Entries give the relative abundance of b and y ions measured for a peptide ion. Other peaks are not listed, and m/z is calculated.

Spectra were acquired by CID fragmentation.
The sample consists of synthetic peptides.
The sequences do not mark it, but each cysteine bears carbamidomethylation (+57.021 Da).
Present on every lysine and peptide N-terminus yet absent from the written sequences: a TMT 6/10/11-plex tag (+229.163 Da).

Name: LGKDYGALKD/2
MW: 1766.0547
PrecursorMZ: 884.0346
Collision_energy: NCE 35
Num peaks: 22
343.254 4 b1
400.276 2 b2
491.303 8 y2
546.826 4 b6 2+
582.345 4 b7 2+
604.387 8 y3
638.887 4 b8 2+
675.424 7 y4
684.400 3 y8 2+
712.911 12 y9 2+
732.445 13 y5
757.534 9 b3
817.516 100 b9 2+
872.561 49 b4
895.509 49 y6
1010.536 9 y7
1035.624 6 b5
1092.645 6 b6
1163.682 9 b7
1276.767 9 b8
1367.793 2 y8
1424.815 8 y9

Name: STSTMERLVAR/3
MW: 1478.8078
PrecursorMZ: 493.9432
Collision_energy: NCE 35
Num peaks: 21
175.119 19 y1
229.658 6 y4 2+
246.156 11 y2
307.708 41 y5 2+
317.202 3 b1
345.224 21 y3
372.230 4 y6 2+
418.250 6 b2
437.750 5 y7 2+
458.309 41 y4
505.282 10 b3
511.761 28 b7 2+
531.790 4 y9 2+
568.303 23 b8 2+
582.314 13 y10 2+
606.330 42 b4
614.410 3 y5
617.837 72 b9 2+
653.355 100 b10 2+
737.370 18 b5
866.413 18 b6

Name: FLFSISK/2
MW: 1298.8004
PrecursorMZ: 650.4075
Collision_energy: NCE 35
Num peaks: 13
376.276 20 y1
377.239 52 b1
462.292 13 y6 2+
463.308 46 y2
490.323 73 b2
576.392 24 y3
637.391 40 b3
663.424 50 y4
724.423 25 b4
810.492 100 y5
837.507 15 b5
923.576 36 y6
924.539 21 b6

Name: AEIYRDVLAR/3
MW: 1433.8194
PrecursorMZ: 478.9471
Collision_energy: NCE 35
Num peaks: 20
175.119 15 y1
246.156 4 y2
301.207 8 b1
359.240 23 y3
365.222 8 y6 2+
430.250 54 b2
431.753 40 b5 2+
446.754 23 y7 2+
458.309 95 y4
489.266 53 b6 2+
503.296 78 y8 2+
538.801 26 b7 2+
543.334 43 b3
567.817 11 y9 2+
573.336 41 y5
595.343 76 b8 2+
630.861 100 b9 2+
706.397 10 b4
729.437 4 y6
1076.594 1 b7

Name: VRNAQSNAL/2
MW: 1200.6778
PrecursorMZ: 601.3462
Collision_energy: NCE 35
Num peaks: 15
203.139 1 y2
329.239 3 b1
335.714 3 b4 2+
399.743 7 b5 2+
443.259 10 b6 2+
485.340 6 b2
500.280 100 b7 2+
532.273 2 y5
535.799 99 b8 2+
670.420 3 b4
798.478 8 b5
873.454 5 y8
885.510 3 b6
999.553 4 b7
1070.590 1 b8

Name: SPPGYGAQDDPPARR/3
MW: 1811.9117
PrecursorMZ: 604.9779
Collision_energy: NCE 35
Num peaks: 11
175.119 1 y1
250.159 7 y4 2+
298.685 100 y5 2+
356.198 3 y6 2+
499.310 6 y4
568.329 2 b4
596.363 2 y5
748.866 3 y14 2+
819.907 1 b14 2+
1102.537 3 b9
1217.564 33 b10

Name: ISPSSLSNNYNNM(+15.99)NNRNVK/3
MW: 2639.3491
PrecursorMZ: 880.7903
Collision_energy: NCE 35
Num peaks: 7
343.254 1 b1
376.276 1 y1
430.286 1 b2
859.531 100 y5
1106.042 3 y17 2+
1149.558 3 y18 2+
1234.652 1 y8

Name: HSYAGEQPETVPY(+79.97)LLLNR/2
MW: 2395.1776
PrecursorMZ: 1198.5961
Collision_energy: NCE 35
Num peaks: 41
367.229 5 b1
402.246 3 y3
454.261 9 b2
515.330 7 y4
584.810 1 y9 2+
617.324 9 b3
628.414 7 y5
665.317 1 b10 2+
688.362 16 b4
714.852 4 b11 2+
745.383 9 b5
761.887 2 y12 2+
826.408 1 y13 2+
854.919 3 y14 2+
871.444 10 y6
874.426 36 b6
884.893 3 b13 2+
890.438 5 y15 2+
941.435 3 b14 2+
968.497 100 y7
971.969 5 y16 2+
997.977 6 b15 2+
1002.484 75 b7
1015.485 5 y17 2+
1054.519 6 b16 2+
1067.565 21 y8
1099.537 9 b8
1111.540 4 b17 2+
1168.613 34 y9
1228.580 17 b9
1297.655 13 y10
1329.627 10 b10
1394.708 45 y11
1428.696 50 b11
1651.809 1 y13
1708.831 7 y14
1768.778 2 b13
1779.868 4 y15
1881.862 2 b14
1942.931 1 y16
1994.946 2 b15

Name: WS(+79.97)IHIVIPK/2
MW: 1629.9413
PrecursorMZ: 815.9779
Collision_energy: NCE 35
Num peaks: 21
343.244 31 y4 2+
376.276 19 y1
416.250 4 b1
417.199 1 b4 2+
473.328 100 y2
523.275 1 b6 2+
583.248 2 b2
586.413 12 y3
608.357 2 y8 2+
628.344 17 b8 2+
685.481 22 y4
696.332 2 b3
798.565 22 y5
833.391 5 b4
935.624 17 y6
946.475 12 b5
1045.543 10 b6
1048.708 7 y7
1158.627 27 b7
1215.706 1 y8
1255.680 2 b8